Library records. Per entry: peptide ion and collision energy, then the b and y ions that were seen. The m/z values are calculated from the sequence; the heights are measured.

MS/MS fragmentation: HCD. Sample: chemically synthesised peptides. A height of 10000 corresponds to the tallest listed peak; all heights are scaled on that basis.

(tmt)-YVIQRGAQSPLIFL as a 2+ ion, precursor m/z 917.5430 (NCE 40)
132.102,600 y1
279.170,4700 y2
393.234,8999 b1
492.302,7700 b2
509.306,1400 b7^2+
573.335,6602 b8^2+
605.386,5898 b3
616.851,10000 b9^2+
665.377,7900 b10^2+
721.430,1000 y13^2+
721.919,9702 b11^2+
733.445,3701 b4
778.462,1400 b12^2+
851.996,200 b13^2+
888.519,200 y8
889.546,700 b5
946.567,400 b6
1017.604,1000 b7
1101.641,400 y10
1145.663,800 b8
1229.700,500 y11
1232.695,1500 b9
1329.748,400 b10
1342.784,700 y12
1441.853,900 y13
1442.832,1400 b11

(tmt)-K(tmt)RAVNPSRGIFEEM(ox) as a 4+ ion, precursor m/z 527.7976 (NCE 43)
166.053,10000 y1
248.515,282 b2^3+
272.194,282 b3^3+
294.218,704 b1^2+
343.231,423 b5^3+
372.268,1691 b2^2+
375.582,282 b6^3+
404.592,423 b7^3+
407.787,563 b3^2+
456.626,2817 b8^3+
475.633,3240 b9^3+
513.328,3240 b10^3+
514.342,2817 b5^2+
562.351,3804 b11^3+
587.428,563 b1
605.365,6196 b12^3+
606.385,1971 b7^2+
648.379,704 b13^3+
712.946,282 b9^2+
769.488,423 b10^2+

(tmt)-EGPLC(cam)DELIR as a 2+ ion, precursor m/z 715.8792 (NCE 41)
175.119,10000 y1
288.203,500 y2
359.213,3301 b1
401.287,2500 y3
416.234,3101 b2
513.287,700 b3
530.330,5298 y4
626.371,3301 b4
645.357,700 y5
786.402,700 b5
805.387,500 y6
901.429,4500 b6
1015.524,500 y8
1030.471,3201 b7
1072.546,2600 y9
1143.555,700 b8

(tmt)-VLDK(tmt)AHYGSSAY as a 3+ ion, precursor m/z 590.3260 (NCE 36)
182.081,1500 y1
253.118,500 y2
329.239,500 b1
340.150,100 y3
442.323,200 b2
457.807,1700 b4^2+
493.326,10000 b5^2+
557.350,1300 b3
561.855,8398 b6^2+
643.387,700 b7^2+
671.898,800 b8^2+
715.414,300 b9^2+
758.930,200 b10^2+
794.448,200 b11^2+
985.645,100 b5

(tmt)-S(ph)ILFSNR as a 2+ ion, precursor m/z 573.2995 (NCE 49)
175.119,10000 y1
289.162,1500 y2
376.194,1899 y3
397.169,2400 b1
510.253,300 b2
523.262,2200 y4
623.337,700 b3
636.346,1700 y5
749.430,800 y6

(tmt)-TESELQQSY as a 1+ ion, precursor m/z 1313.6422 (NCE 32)
269.113,300 y2
331.218,1300 b1
397.172,200 y3
460.260,3501 b2
547.292,2000 b3
676.335,10000 b4
789.419,5601 b5
917.478,4399 b6
1045.536,2200 b7
1132.568,800 b8